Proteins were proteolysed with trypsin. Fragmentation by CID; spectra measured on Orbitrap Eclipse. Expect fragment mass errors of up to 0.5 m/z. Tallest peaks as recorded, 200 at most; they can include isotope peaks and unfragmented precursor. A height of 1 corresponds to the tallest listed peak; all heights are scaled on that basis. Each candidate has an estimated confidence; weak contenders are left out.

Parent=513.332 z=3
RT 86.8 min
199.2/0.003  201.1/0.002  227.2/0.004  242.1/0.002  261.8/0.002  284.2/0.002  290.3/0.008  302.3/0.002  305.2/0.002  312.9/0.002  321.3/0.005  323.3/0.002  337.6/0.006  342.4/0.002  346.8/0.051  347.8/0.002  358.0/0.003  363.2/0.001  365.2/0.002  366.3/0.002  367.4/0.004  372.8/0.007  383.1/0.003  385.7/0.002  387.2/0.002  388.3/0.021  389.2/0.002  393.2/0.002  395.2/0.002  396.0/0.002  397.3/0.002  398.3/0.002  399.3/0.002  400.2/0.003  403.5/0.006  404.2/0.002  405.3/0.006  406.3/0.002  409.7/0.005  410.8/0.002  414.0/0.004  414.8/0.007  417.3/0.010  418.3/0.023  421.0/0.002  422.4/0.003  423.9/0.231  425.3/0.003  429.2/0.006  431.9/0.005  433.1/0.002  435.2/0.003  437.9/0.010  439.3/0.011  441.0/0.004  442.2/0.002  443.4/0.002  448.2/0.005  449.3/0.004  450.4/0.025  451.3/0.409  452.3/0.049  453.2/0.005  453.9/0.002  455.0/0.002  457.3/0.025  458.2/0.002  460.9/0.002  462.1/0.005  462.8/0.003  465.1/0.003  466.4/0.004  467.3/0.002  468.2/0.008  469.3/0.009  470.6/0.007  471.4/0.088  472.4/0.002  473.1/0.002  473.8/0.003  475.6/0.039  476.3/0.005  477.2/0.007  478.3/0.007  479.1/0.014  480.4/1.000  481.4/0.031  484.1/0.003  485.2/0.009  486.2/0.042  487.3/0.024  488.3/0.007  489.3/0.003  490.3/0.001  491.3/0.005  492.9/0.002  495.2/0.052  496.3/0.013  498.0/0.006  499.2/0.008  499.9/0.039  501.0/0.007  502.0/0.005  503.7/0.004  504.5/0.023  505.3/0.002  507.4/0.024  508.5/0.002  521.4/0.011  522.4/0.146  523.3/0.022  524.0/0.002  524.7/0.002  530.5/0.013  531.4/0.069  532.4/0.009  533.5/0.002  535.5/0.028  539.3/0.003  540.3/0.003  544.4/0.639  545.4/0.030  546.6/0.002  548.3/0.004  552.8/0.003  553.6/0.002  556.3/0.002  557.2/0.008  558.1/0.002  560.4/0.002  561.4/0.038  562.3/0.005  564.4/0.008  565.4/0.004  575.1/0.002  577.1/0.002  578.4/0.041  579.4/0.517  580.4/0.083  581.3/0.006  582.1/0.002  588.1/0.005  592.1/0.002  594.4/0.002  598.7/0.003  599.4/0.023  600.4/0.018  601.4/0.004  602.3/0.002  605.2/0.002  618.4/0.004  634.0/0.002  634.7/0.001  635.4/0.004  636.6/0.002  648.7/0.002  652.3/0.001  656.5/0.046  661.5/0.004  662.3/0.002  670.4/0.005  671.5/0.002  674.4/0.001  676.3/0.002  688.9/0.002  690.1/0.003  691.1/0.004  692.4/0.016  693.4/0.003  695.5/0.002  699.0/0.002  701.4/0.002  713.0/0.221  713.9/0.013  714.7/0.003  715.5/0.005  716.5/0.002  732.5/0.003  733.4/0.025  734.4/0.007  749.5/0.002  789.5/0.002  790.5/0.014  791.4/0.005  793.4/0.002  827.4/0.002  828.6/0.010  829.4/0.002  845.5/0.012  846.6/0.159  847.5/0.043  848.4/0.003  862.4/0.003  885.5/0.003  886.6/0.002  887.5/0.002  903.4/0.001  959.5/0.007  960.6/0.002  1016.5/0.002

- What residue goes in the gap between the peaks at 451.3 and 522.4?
  Subtraction gives 71.1, which matches the residue mass of alanine (A) (71.0).

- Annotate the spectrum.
  451.3 y1+ +K(tmtpro), 522.4 y2+ +A, 579.4 y3+ +G, 346.8 y4++ +L, 418.3 b1+ +(tmtpro)-L, 531.4 b2+ +I, 733.4 b4+ +SD, 846.6 b5+ +L, 423.9 b5++, 480.4 b6++ +L, 544.4 b8++ +GA, 471.4 b6-H2O++, 499.9 b7-H2O++, 535.5 b8-H2O++, 507.4 p-H2O+++, 452.3 y1+ M+1, 523.3 y2+ M+1, 532.4 b2+ M+1, 580.4 y3+ M+1, 734.4 b4+ M+1, 847.5 b5+ M+1

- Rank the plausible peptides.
  (tmtpro)-LISDLLGAK(tmtpro) - near certain

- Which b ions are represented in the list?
  b1, b2, b4, b5, b6 and b8.

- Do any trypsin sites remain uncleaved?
  No missed sites.

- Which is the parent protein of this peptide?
  Rod cGMP-specific 3',5'-cyclic phosphodiesterase subunit alpha (PDE6A, P16499), residues 32 to 40.

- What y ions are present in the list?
  y1, y2, y3 and y4.